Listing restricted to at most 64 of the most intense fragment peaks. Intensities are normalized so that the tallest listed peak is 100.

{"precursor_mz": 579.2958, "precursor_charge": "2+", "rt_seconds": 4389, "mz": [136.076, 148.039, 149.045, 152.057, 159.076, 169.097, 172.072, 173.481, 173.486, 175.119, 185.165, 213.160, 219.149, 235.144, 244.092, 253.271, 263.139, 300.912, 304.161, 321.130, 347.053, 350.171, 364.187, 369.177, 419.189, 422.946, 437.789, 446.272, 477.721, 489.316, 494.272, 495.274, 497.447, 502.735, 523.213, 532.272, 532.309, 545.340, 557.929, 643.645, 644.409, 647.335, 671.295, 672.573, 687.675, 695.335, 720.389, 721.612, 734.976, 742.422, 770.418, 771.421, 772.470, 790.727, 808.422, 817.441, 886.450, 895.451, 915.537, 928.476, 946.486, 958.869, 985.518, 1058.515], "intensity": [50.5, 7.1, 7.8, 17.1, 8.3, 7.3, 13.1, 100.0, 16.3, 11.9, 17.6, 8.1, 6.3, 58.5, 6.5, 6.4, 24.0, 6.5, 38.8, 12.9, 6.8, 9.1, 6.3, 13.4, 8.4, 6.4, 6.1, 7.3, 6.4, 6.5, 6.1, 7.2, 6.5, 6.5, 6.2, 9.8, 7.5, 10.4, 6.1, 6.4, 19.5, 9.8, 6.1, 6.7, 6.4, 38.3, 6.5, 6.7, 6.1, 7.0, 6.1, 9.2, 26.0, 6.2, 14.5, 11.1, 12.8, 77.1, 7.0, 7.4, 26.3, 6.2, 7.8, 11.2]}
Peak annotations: 175.119: y(1), 304.161: y(2), 419.189: y(3), 532.272: y(4), 695.335: y(5), 808.422: y(6), 895.451: y(7), 1058.515: y(8), 263.139: b(2), 350.171: b(3), 235.144: a(2), 364.187: int. YSL, 136.076: Imm-Y
Peptide call: VYSLYLDER (99%)
Modifications: none; Chemical formula: C53H80N12O17; Mass error: +0.5 ppm; Share of listed intensity explained: 39%; Backbone bonds with an ion: 8 of 8; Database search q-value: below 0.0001; Protein match: ENTH domain-containing protein (CHLRE_09g393136v5, A0A2K3DEC1); Protein positions: 153-161; Neutral mass: 1156.577 Da

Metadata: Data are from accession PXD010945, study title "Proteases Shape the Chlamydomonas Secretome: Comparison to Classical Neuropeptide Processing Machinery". Sample organism: Chlamydomonas reinhardtii. The sample: material: soluble secretome of mating gametes; extract: SDS-PAGE gel slice, tryptic digest. Cleaved with trypsin. Setup: Orbitrap Fusion, HCD.